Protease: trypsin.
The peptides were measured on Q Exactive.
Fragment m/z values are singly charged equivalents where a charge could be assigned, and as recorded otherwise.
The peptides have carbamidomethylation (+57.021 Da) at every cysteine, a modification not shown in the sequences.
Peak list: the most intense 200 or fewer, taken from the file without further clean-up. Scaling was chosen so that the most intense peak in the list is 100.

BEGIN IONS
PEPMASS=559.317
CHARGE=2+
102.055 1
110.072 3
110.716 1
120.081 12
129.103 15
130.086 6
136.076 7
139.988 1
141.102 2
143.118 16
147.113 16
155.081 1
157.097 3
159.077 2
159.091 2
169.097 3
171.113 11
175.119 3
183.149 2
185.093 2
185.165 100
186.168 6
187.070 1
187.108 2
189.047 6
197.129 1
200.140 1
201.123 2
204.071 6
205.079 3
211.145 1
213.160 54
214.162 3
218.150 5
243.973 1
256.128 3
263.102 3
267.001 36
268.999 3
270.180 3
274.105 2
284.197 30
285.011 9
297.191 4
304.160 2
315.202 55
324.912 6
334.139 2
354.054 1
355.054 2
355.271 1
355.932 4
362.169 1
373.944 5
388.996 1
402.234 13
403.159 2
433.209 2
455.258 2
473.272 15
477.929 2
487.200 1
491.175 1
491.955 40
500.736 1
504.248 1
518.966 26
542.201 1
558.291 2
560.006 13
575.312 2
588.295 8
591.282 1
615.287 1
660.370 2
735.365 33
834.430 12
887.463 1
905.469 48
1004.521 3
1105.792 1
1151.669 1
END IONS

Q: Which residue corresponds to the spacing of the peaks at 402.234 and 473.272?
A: The spacing comes out at 71.038. That corresponds to alanine (A), residue mass 71.037.

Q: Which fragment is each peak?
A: 120.081 (F immonium) | 129.103 (y1-H2O) | 130.086 (y1-NH3) | 141.102 (internal PA-CO) | 143.118 (internal VA-CO) | 147.113 (y1) | 157.097 (internal SP-CO) | 159.077 (internal AS) | 169.097 (internal PA) | 171.113 (internal VA) | 185.093 (internal SP) | 185.165 (a2) | 186.168 (a2 M+1) | 187.070 (internal DA) | 200.140 (y2-H2O) | 201.123 (y2-NH3) | 213.160 (b2) | 214.162 (b2 M+1) | 218.150 (y2) | 256.128 (internal ASP) | 263.102 (internal FD) | 270.180 (internal VAV) | 274.105 (internal DAS) | 284.197 (b3) | 297.191 (y3-H2O) | 315.202 (y3) | 334.139 (internal FDA) | 362.169 (internal VFD) | 402.234 (y4) | 433.209 (internal AVFD) | 455.258 (y5-H2O) | 473.272 (y5) | 588.295 (y6) | 735.365 (y7) | 834.430 (y8) | 887.463 (y9-H2O) | 905.469 (y9)

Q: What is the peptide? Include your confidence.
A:
* IVAVFDASPAK: 99%